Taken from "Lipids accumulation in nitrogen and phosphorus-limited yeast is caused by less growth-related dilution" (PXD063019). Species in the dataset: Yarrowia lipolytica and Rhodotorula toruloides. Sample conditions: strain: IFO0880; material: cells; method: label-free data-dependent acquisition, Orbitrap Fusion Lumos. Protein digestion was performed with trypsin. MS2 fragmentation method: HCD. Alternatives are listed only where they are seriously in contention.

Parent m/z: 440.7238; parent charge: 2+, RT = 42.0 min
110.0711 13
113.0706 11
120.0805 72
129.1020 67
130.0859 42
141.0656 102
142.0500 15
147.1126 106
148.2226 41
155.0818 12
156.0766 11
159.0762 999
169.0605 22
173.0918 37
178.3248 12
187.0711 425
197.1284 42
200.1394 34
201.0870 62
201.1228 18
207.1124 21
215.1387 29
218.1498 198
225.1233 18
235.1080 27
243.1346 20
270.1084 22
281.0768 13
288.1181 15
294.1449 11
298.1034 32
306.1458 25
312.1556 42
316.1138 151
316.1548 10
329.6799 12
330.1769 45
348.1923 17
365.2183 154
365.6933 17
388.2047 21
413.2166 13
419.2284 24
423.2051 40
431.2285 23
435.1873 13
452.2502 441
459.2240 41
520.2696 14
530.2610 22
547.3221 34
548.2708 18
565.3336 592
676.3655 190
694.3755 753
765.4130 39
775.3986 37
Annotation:
- y1 +K, 147.1126
- y2 +A, 218.1498
- y3 +F, 365.2183
- y4 +S, 452.2502
- y5 +L, 565.3336
- y6 +E, 694.3755
- y7 +A, 765.4130
- b2 +DA, 187.0711
- b3 +E, 316.1138
- y1-H2O, 129.1020
- y1-NH3, 130.0859
- y2-H2O, 200.1394
- y2-NH3, 201.1228
- y3-NH3, 348.1923
- y5-H2O, 547.3221
- y6-H2O, 676.3655
- b2-H2O, 169.0605
- b3-H2O, 298.1034
- a2, 159.0762
- a3, 288.1181
- int. AE-CO, 173.0918
- int. AE, 201.0870
- int. SF-CO, 207.1124
- int. EL-CO, 215.1387
- int. EL-H2O, 225.1233
- int. SF, 235.1080
- int. EL, 243.1346
- int. SFA, 306.1458
- int. LSFA, 419.2284
- F immonium, 120.0805
Peptide: DAELSFAK (prob. 0.99)
Calculated monoisotopic mass: 879.4338 Da | Error: -0.9 ppm | Explained intensity: 87% | Bond coverage: 7 of 7 | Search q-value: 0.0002 | Observed mass: 879.433 Da | Residues whose order the peaks leave open: none